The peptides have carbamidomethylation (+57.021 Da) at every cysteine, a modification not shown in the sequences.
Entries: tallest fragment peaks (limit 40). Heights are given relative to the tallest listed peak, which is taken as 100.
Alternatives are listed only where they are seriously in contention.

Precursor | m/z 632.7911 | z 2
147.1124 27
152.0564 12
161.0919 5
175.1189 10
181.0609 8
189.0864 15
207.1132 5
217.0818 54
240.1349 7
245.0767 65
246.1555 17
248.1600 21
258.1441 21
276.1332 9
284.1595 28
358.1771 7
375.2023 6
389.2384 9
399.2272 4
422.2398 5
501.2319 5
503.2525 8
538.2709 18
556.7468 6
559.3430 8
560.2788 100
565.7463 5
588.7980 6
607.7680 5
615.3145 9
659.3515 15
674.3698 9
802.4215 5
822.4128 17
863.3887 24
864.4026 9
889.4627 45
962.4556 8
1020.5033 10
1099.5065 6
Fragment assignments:
| m/z | ion |
|---|---|
| 147.11 | y1+ |
| 389.24 | y3+ |
| 559.34 | y5+ |
| 674.37 | y6+ |
| 802.42 | y7+ |
| 889.46 | y8+ |
| 1020.50 | y9+ |
| 245.08 | b2+ |
| 258.14 | y2-H2O+ |
| 217.08 | a2+ |
Candidate: DEMSQDAVIEK (prob. 99%)
Elemental formula: C51H85N13O22S; Mass error: +1.9 ppm; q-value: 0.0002; Precursor neutral mass: 1263.568 Da; Order not fixed by the main ion series: D1-E2, A7-V8, I9-E10

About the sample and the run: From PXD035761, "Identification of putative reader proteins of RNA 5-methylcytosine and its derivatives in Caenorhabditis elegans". The analysed material came from Caenorhabditis elegans. Sample details: material: whole worm lysate, RNA bait pulldown; time: gravid adult; medium: NGM plates with E. coli HB101. Proteins were cut into peptides with trypsin. The instrument was Q Exactive. Fragment m/z values are singly charged equivalents where a charge could be assigned, and as recorded otherwise.